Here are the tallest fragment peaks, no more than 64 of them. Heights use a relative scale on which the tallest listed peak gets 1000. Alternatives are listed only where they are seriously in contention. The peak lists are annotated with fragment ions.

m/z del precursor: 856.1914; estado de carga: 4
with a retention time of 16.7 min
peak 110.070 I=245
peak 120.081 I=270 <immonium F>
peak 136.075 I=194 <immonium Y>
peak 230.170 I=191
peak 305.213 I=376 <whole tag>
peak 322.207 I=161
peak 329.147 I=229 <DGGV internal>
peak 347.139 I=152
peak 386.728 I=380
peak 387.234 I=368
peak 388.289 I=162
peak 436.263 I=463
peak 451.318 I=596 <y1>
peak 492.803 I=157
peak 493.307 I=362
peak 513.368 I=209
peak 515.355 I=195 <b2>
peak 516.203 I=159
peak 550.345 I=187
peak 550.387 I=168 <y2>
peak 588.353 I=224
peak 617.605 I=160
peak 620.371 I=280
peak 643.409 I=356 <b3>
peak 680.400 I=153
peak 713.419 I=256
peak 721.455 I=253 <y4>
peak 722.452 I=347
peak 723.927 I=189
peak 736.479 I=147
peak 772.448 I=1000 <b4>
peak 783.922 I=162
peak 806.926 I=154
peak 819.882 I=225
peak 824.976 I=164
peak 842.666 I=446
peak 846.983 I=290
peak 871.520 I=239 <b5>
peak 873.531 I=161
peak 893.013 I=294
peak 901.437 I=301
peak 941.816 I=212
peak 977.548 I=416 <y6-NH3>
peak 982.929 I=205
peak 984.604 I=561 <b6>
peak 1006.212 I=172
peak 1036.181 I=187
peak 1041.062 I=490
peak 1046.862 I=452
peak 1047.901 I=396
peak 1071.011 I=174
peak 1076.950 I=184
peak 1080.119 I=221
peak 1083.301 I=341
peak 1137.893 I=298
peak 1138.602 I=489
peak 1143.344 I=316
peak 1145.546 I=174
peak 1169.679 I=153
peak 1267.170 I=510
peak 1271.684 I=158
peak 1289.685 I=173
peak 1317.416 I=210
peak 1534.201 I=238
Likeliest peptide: (+304.21)-PIQEVLIEMTDGGVDYSFEC(+57.02)IGNVK(+304.21)
Conf.: good, 90%
Could also be: none found
Monoisotopic mass: 3420.7442 Da
Error: -2.3 ppm
Bond coverage: 8 of 24
Organism: Homo sapiens
Residues whose order the peaks leave open: P1-I2, I7-I21, G22-N23

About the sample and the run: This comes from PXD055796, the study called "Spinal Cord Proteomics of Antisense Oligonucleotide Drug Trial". Sample origin: Homo sapiens. Sample details: run type: fraction series; material: spinal cord tissue; extract: high-pH reversed-phase peptide fraction; fraction: 86. Protein digestion was performed with trypsin. Mass spectrometer: Orbitrap Astral. Fragmentation method: HCD.